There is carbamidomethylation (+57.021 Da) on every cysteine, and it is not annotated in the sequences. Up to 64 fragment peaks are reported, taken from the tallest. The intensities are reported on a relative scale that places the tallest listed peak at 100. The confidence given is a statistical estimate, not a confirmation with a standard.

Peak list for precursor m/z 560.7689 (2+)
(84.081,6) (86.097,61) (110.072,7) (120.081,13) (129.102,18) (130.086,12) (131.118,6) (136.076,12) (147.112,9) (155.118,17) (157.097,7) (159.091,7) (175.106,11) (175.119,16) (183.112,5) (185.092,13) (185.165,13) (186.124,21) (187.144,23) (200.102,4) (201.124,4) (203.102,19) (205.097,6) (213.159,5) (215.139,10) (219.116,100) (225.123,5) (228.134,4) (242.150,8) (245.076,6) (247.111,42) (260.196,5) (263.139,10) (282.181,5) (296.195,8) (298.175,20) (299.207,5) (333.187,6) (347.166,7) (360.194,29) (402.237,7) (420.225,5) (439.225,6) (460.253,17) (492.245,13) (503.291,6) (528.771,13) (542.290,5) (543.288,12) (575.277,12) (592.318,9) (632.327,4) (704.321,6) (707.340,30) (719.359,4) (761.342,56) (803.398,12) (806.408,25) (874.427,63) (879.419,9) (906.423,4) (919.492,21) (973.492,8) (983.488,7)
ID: M[Oxidation]VLGEDIGDR [0.99]
Formula: C45H77N13O18S
Calculated monoisotopic mass: 1119.5230 Da
Intensity explained: 49%
Bond coverage: 8 of 9
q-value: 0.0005
Protein: Uncharacterized protein (PSYICH_LOCUS1980, A0A9P0G516)
Precursor neutral mass: 1119.523 Da
Peak identities: 175.119 is y(1), 347.166 is y(3), 460.253 is y(4), 575.277 is y(5), 704.321 is y(6), 761.342 is y(7), 874.427 is y(8), 973.492 is y(9), 247.111 is b(2), 360.194 is b(3), 183.112 is b(2)-CH4SO, 296.195 is b(3)-CH4SO, 219.116 is a(2), 528.771 is precursor-CH4SO++, 185.165 is VL-CO internal, 213.159 is VL internal, 245.076 is ED internal, 86.097 is imm(L/I)

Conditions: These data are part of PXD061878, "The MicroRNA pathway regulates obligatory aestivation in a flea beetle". The sample derives from Psylliodes chrysocephalus. Conditions of this sample: material: whole body, adult females (pool of 4). Digestion enzyme: trypsin. MS/MS on Q Exactive, fragmentation by HCD.